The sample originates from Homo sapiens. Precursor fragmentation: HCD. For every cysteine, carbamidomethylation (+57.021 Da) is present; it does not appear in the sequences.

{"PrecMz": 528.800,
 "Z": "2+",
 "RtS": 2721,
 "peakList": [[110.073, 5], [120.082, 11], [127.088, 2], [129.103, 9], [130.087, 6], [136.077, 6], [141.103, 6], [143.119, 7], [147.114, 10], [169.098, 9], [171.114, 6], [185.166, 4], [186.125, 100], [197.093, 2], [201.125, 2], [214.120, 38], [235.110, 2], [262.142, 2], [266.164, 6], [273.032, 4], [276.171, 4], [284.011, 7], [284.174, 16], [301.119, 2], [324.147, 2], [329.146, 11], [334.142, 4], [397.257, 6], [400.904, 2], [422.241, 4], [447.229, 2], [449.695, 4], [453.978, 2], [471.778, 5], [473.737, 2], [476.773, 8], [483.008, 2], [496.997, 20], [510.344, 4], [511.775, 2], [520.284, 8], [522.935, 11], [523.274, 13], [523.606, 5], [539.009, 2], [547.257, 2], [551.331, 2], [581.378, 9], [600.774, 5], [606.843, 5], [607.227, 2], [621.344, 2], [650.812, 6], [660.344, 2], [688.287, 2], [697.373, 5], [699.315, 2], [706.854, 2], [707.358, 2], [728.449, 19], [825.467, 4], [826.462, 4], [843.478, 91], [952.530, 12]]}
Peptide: NVDFALIHK [0.99]
PTMs: none
Elemental formula: C49H77N13O13
Monoisotopic mass: 1055.5764 Da
Bond coverage: 8 of 8
Precursor neutral mass: 1055.585 Da
Residues the ladder does not order: none
Matched peaks:
immonium H 110.073
immonium F 120.082
y1-H2O 129.103
y1-NH3 130.087
y1 147.114
a2 186.125
b2-NH3 197.093
b2 214.120
y2-H2O 266.164
y2 284.174
b3 329.146
int(DFA) 334.142
y3 397.257
y7^2+ 422.241
b8-NH3^2+ 447.229
y8^2+ 471.778
y4 510.344
precursor-NH3^2+ 520.284
b5 547.257
y5 581.378
b6 660.344
y6 728.449
y7-H2O 825.467
y7 843.478